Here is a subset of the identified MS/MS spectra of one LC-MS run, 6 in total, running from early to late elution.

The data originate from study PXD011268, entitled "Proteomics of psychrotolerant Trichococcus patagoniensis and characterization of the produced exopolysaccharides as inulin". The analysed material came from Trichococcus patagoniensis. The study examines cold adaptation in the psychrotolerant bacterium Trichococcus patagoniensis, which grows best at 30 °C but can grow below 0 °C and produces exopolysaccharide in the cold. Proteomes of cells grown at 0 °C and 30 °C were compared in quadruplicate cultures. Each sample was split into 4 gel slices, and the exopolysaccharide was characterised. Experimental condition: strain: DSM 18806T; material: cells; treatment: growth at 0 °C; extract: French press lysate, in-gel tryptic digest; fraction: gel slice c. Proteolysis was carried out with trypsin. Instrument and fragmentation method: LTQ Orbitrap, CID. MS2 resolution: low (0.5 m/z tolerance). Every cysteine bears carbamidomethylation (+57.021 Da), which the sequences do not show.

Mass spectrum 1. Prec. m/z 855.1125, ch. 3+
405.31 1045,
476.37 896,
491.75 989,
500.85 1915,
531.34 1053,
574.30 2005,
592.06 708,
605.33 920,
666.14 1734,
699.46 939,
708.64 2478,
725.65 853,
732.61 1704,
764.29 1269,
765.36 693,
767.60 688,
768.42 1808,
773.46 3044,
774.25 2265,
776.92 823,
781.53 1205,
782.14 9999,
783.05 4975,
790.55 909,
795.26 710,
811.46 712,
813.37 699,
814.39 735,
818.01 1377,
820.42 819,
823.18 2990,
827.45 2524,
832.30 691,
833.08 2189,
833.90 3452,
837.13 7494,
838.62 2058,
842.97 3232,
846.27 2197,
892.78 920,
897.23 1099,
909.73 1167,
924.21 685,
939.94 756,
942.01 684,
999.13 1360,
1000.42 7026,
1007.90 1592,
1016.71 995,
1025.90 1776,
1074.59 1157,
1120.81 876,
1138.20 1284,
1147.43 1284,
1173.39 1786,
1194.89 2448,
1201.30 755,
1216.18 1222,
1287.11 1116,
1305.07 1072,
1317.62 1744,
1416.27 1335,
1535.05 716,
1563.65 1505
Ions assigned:
531.34: y4
574.30: y10++
708.64: b14++
732.61: y13++
773.46: b15-H2O++
782.14: b15++
846.27: y7
909.73: b18++
1000.42: y9
1007.90: b20-H2O++
1074.59: b21++
1147.43: y10
1194.89: b23++
1201.30: b12
1563.65: b15
Putative IDs:
1. AATGNKEDVITTSQFPGTTLDQIR 90%
Calculated monoisotopic mass: 2562.2926 Da | Explained intensity: 35% | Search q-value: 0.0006 | Precursor neutral mass: 2562.316 Da

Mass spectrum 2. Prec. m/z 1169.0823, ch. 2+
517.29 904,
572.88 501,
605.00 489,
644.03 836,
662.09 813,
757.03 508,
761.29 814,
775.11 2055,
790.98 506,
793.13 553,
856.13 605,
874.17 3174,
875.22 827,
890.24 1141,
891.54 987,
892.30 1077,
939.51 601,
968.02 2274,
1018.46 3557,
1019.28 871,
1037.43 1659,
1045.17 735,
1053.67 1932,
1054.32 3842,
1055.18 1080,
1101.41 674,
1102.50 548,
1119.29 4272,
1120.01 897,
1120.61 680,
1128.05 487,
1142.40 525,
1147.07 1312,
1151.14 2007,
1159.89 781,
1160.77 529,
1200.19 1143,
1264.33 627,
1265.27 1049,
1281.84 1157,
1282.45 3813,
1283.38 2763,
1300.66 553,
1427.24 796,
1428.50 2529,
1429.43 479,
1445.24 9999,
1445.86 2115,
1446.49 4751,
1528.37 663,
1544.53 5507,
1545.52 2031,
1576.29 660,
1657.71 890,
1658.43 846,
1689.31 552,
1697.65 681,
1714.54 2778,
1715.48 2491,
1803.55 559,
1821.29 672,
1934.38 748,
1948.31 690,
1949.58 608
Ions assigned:
517.29: y5
605.00: b6-H2O
662.09: b7-H2O
761.29: y7
775.11: b8-H2O
793.13: b8
874.17: b9-H2O
875.22: b9-H2O isotope
890.24: y8
892.30: b9
939.51: y16++
968.02: y17++
1018.46: y9 or y18++
1037.43: b10-H2O
1054.32: y19++
1101.41: y10-H2O
1102.50: y10-H2O isotope
1119.29: y10
1159.89: precursor-H2O++
1200.19: b11-H2O
1264.33: y11-H2O
1265.27: y11-NH3
1282.45: y11
1283.38: y11 isotope
1428.50: y12-NH3
1445.24: y12
1544.53: y13
1545.52: y13 isotope
1576.29: b14
1657.71: y14
1697.65: y15-NH3
1714.54: y15
1715.48: y15 isotope
1803.55: b16-NH3
Putative IDs:
1. TEATGYGLVYYTQEMLKANGK 99%
Calculated monoisotopic mass: 2336.1358 Da | Explained intensity: 70% | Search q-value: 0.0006 | Precursor neutral mass: 2336.150 Da

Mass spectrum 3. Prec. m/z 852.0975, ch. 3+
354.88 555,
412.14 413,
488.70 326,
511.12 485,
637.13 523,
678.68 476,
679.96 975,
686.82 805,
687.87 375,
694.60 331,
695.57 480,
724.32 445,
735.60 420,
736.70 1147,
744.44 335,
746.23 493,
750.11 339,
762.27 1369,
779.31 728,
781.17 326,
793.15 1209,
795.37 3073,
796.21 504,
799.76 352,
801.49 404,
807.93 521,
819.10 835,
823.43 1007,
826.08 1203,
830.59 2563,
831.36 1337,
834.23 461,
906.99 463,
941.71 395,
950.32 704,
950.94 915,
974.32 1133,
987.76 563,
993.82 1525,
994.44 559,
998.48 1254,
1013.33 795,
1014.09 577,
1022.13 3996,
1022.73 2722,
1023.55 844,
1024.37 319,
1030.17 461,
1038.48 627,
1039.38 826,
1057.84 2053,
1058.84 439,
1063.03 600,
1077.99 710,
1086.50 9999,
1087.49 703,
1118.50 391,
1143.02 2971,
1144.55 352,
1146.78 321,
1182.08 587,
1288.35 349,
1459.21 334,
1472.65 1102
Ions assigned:
795.37: y23+++
819.10: y24+++
823.43: b9-H2O
826.08: y7
950.94: y17++
993.82: y18++
1022.13: y19++
1057.84: y20++
1086.50: y21++
1143.02: y22++
Putative IDs:
1. VAVLGAGSWGTALSMVLDENGHDVR 90%
Calculated monoisotopic mass: 2553.2646 Da | Explained intensity: 43% | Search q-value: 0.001 | Precursor neutral mass: 2553.271 Da

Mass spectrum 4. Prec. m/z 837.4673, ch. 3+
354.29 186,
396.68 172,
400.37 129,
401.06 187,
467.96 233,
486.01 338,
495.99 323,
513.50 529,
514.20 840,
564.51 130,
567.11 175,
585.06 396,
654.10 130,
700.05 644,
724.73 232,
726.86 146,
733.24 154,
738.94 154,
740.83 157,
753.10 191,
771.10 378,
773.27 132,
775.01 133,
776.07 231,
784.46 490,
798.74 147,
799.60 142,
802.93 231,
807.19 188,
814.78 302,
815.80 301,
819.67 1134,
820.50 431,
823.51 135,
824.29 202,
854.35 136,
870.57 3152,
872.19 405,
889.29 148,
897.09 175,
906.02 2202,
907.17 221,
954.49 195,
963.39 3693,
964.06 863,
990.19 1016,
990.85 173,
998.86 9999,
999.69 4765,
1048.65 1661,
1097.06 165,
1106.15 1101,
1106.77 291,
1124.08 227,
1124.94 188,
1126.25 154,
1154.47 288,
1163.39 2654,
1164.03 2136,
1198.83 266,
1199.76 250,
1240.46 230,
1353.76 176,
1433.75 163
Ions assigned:
486.01: a5
495.99: b5-H2O
514.20: b5
585.06: b6
700.05: b7
771.10: b8
784.46: y16++
819.67: y17++
870.57: y18++
872.19: b9
906.02: y19++
963.39: y20++
990.19: y21-H2O++ or y21-NH3++
998.86: y21++
1048.65: y22++
1106.15: y23++
1154.47: y24-H2O++
1163.39: y24++
1198.83: y25++
1240.46: y13
Putative IDs:
1. LADDVADATADVIIGLGGGKIIDVAK 99%
Calculated monoisotopic mass: 2509.3639 Da | Explained intensity: 66% | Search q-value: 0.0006 | Precursor neutral mass: 2509.380 Da

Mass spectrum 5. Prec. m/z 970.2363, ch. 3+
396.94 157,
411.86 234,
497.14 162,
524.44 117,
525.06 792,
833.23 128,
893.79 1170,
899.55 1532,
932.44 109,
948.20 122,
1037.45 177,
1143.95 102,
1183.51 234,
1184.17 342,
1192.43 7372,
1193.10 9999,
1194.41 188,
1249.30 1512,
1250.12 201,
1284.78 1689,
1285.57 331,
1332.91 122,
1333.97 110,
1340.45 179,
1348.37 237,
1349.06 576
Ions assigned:
893.79: y24-H2O+++
899.55: y24+++
1183.51: y21-H2O++
1193.10: y21++
1249.30: y22++
1284.78: y23++
1349.06: y24++
Putative IDs:
1. IVQALPTINYLIENNAKVILFSHLGK 90%
Calculated monoisotopic mass: 2907.6586 Da | Explained intensity: 60% | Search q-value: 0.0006 | Precursor neutral mass: 2907.687 Da

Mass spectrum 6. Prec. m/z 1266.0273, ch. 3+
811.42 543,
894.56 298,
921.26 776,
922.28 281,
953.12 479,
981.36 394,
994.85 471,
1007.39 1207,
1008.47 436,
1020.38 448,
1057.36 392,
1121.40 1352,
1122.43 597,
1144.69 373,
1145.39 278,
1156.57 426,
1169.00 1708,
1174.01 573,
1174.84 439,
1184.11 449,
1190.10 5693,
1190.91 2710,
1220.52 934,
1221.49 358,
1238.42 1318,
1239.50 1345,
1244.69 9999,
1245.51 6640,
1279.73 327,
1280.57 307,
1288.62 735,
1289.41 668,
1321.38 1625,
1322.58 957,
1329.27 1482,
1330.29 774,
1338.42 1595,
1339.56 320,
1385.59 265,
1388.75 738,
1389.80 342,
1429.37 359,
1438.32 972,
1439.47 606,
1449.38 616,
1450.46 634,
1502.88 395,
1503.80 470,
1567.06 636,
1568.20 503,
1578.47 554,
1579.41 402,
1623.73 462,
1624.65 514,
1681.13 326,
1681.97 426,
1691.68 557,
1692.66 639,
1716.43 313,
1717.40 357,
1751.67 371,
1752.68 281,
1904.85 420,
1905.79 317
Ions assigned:
811.42: b8
921.26: y8
922.28: y8 isotope
1007.39: b10
1008.47: b10 isotope
1020.38: y9
1121.40: y10
1122.43: y10 isotope
1174.01: b23++
1190.10: y34+++
1220.52: y11
1221.49: y11 isotope
1238.42: b24++
1244.69: b13-H2O
1245.51: b13-H2O isotope
1288.62: b25++
1321.38: y12
1329.27: b26-H2O++
1338.42: b26++
1388.75: b27++
1438.32: b28++
1502.88: b29++
1623.73: b31++
1691.68: y15
1692.66: b17
1716.43: b33++
1904.85: b19
1905.79: b19 isotope
Putative IDs:
1. LDGAAQRVPVPTGSLTELVTVLEKTVTVEEINAAM[+15.9949]K 99%
Calculated monoisotopic mass: 3795.0340 Da | Explained intensity: 67% | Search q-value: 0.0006 | Precursor neutral mass: 3795.060 Da